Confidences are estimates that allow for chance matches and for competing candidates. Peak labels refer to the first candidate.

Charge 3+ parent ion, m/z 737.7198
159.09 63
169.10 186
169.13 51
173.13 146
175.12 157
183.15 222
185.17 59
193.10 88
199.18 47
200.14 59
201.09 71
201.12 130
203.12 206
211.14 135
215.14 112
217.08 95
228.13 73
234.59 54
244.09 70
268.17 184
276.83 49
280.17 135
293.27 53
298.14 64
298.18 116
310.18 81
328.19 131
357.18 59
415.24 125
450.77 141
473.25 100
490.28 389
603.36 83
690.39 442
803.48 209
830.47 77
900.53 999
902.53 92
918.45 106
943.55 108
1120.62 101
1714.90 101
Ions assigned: 900.53 -> y8, 690.39 -> y6, 490.28 -> y4, 183.15 -> int PL-CO, 803.48 -> y7, 203.12 -> a2, 169.10 -> int PA, 268.17 -> int VPA, 175.12 -> y1, 173.13 -> int LS-CO, 450.77 -> y8 2+, 280.17 -> int PLS-H2O, 211.14 -> int PL, 201.12 -> int LS, 415.24 -> int PAVF, 298.18 -> int PLS, 1120.62 -> y10, 473.25 -> y4-NH3, 603.36 -> y5
Call: MVPAVFIDSMGYPLSLPAFR
Match confidence: highly likely, 90%
Modifications: none; Bond coverage: 7 of 19; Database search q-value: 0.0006; Precursor neutral mass: 2210.138 Da; Order taken from the database: M1-M10, G11-Y12, P17-F19

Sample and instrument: The protein sample was treated with trypsin for digestion. Ions fragmented via HCD.